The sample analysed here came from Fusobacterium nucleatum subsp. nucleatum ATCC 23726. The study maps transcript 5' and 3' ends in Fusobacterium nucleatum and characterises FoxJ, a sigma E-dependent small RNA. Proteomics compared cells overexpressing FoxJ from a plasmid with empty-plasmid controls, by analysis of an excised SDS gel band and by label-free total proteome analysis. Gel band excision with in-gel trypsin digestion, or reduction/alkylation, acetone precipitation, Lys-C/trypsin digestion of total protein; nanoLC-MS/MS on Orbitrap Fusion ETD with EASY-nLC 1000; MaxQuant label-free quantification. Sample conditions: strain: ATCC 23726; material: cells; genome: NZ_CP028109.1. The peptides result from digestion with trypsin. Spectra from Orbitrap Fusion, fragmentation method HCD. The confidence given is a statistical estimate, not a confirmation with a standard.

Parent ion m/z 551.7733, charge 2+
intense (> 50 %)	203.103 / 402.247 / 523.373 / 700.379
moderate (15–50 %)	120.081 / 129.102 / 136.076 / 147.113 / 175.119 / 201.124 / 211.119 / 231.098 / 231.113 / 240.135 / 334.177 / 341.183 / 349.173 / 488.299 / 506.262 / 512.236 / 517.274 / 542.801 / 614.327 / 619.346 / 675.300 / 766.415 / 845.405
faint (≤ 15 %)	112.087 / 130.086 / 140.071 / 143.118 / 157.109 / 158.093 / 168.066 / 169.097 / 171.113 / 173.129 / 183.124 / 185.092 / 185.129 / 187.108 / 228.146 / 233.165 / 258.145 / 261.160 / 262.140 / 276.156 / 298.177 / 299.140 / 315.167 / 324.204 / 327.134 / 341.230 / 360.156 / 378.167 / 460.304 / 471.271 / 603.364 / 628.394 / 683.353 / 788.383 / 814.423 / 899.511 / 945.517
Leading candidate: GSIGIYYSDK
P(correct): 99%
Calculated mass: 1101.5342 Da
Mass error: -2.0 ppm
Cleavages seen: 7 of 9
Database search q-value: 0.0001
Order not shown by the fragments: G1-I3
Assigned peaks: y1-H2O+ at 129.102; y1-NH3+ at 130.086; Imm-Y at 136.076; y1+ at 147.113; b3-H2O+ at 240.135; b3+ at 258.145; y2+ at 262.140; b4+ at 315.167; internal GIY at 334.177; y3+ at 349.173; y4+ at 512.236; y5+ at 675.300; y6+ at 788.383; y7+ at 845.405